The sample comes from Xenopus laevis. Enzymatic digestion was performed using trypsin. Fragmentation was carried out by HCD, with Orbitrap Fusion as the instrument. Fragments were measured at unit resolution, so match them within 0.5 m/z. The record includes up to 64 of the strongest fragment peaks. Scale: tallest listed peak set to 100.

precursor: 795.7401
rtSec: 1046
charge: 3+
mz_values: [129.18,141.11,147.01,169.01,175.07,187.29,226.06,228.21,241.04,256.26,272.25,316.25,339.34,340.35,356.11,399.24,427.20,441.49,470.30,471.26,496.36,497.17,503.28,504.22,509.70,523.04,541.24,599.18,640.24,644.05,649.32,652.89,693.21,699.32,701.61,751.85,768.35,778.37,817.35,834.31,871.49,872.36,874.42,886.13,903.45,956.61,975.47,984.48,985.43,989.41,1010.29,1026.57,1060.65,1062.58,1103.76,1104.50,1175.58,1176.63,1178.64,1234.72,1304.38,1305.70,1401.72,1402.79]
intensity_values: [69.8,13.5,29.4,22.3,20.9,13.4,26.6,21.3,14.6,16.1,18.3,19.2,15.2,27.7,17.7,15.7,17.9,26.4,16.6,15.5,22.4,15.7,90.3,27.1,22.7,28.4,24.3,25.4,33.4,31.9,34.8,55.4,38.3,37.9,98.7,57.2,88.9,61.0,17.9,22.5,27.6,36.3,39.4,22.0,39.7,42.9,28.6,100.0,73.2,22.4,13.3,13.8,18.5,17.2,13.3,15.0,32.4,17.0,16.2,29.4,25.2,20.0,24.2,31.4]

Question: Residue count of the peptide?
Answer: 27 amino acid residues.

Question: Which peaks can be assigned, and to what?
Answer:
* 147.01 = y1
* 503.28 = y5
* 817.35 = y8
* 874.42 = y9
* 975.47 = y10
* 1062.58 = y11
* 652.89 = y14++
* 1401.72 = y15
* 701.61 = y15++
* 599.18 = b7
* 871.49 = b11
* 984.48 = b12
* 541.24 = b13++
* 356.11 = b4-H2O
* 504.22 = y5 isotope
* 985.43 = b12 isotope

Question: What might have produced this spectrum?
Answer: KTGSPGAGGTGIPAGNSTGNSLPTSAK
Probability correct: 99%

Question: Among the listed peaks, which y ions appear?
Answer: y1, y5, y8, y9, y10, y11, y14 and y15.

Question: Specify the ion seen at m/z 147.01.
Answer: Identity of m/z 147.01: y1 - the last residue (K), charge 1+.

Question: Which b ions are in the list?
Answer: b7, b11, b12 and b13.